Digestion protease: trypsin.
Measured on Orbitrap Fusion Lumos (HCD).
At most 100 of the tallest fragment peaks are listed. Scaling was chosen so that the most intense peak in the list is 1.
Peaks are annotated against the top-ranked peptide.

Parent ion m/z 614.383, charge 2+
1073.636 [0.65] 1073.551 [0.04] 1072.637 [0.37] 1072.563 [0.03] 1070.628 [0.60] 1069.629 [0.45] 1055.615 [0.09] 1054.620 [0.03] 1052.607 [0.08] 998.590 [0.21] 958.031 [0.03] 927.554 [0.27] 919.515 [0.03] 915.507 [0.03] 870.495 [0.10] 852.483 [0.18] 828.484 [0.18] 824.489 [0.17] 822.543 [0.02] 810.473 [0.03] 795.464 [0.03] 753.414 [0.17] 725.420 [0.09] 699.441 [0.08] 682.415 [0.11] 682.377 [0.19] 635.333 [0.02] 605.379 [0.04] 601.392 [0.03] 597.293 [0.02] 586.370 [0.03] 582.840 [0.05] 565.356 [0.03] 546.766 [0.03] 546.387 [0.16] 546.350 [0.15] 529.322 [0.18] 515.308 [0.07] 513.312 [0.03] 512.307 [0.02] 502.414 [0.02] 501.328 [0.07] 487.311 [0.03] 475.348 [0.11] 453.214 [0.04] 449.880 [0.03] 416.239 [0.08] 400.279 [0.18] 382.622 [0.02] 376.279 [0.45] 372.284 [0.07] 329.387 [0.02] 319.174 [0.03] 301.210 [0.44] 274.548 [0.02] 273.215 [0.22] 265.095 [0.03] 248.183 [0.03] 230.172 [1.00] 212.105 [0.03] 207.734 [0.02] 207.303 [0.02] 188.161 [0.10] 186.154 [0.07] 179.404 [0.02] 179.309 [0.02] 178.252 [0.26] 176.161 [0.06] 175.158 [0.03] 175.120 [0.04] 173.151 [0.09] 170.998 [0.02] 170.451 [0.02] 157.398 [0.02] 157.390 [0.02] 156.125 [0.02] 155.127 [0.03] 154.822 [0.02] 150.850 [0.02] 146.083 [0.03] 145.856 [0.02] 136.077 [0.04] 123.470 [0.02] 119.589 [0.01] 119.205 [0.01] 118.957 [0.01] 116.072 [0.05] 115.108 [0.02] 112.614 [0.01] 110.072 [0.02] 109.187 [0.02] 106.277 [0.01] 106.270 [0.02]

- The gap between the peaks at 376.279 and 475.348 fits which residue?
  gap=99.069; residue=valine (V); residue mass=99.068

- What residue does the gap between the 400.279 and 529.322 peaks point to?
  The separation is 129.043, consistent with glutamate (E) at residue mass 129.043.

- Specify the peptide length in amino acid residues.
  A total of 7 residues.

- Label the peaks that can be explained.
  376.28 (y1); 475.35 (y2); 546.39 (y3); 699.44 (y4); 828.48 (y5); 927.55 (y6); 301.21 (b1); 400.28 (b2); 529.32 (b3); 682.38 (b4); 753.41 (b5); 852.48 (b6); 682.42 (y4-NH3); 810.47 (y5-H2O); 273.22 (a1); 372.28 (a2); 501.33 (a3); 725.42 (a5); 824.49 (a6); 605.38 (parent-H2O^2); 453.21 (VEH[Oxidation]A internal); 110.07 (imm(H)); 230.17 (whole tag)

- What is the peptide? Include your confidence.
  * [TMT6plex]-AVEH[Oxidation]AVK[TMT6plex], 0.90

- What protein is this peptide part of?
  Large ribosomal subunit protein uL13 (rplM, B8FW04), residues 100 to 106.

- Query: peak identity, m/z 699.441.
  The peak at m/z 699.441 is the ion y4, which here means the last 4 residues (HAVK), charge 1+.

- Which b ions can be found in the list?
  b1, b2, b3, b4, b5 and b6.